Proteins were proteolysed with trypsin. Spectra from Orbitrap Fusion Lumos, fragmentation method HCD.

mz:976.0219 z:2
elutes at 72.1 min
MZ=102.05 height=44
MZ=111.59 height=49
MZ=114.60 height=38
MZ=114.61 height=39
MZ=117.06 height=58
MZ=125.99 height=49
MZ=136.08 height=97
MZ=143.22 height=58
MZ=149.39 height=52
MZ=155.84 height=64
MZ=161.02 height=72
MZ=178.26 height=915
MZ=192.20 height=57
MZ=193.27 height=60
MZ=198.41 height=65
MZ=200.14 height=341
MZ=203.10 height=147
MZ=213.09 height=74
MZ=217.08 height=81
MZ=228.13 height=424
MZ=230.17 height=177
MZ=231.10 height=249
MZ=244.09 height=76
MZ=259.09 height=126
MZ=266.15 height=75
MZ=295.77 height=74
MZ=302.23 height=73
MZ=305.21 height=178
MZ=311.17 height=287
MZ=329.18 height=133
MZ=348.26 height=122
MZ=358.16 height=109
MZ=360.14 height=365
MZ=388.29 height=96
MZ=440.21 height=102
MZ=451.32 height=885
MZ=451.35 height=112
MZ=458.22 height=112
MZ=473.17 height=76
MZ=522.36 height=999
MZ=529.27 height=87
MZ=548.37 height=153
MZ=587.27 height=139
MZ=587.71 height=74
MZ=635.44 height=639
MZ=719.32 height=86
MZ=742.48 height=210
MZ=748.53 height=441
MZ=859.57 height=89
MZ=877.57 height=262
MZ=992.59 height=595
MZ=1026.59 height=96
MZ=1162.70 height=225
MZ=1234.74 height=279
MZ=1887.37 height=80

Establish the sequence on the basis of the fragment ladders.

The precursor appears at m/z 976.0219 with charge 2+; its neutral mass is 1950.029 Da.

y ladder from the C-terminus, baseline water + proton = 19.018:
y1 451.32: +432.30 = K(+304.21)
y2 522.36: +71.04 = A
y3 635.44: +113.08 = L/I
y4 748.53: +113.09 = L/I
y5 877.57: +129.04 = E
y6 992.59: +115.02 = D
y8 1162.70: +170.11 = a gap that could be A + V, or G + L/I
Remaining mass between the last y ion and MH+: 788.34 = an unread stretch

b series read N-terminus first; origin at a proton (1.007):
b2 228.13: +227.12 = a gap that could be A + R, or L/I + N, or Q + V
b3 329.18: +101.05 = T
b4 458.22: +129.04 = E
b5 587.27: +129.05 = E

b 587.27 plus y 1162.70 differs from the neutral mass plus two protons by 202.07 = a gap that could be A + M, or D + S

These steps get as far as <gap 227.12>TEE<gap 202.07><gap 170.11>DELLAK[TMTpro], leaving the gaps open. L stands for leucine or isoleucine, which have the same mass.

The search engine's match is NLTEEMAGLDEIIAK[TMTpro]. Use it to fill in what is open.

- NL: calculated 227.127, observed 227.12
- MA: calculated 202.078, observed 202.07
- GL: calculated 170.106, observed 170.11
The peptide's calculated mass is 1950.030 Da.

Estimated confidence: near certain, 99%
Explained peaks: [(102.05, "Imm-E"), (200.14, "a(2)"), (203.10, "internal TE-CO"), (213.09, "internal TE-H2O"), (228.13, "b(2)"), (231.10, "internal TE"), (259.09, "internal EE"), (305.21, "intact tag"), (311.17, "b(3)-H2O"), (329.18, "b(3)"), (358.16, "internal LDE"), (360.14, "internal TEE"), (440.21, "b(4)-H2O"), (451.32, "y(1)"), (458.22, "b(4)"), (522.36, "y(2)"), (587.27, "b(5)"), (635.44, "y(3)"), (748.53, "y(4)"), (859.57, "y(5)-H2O"), (877.57, "y(5)"), (992.59, "y(6)"), (1162.70, "y(8)")]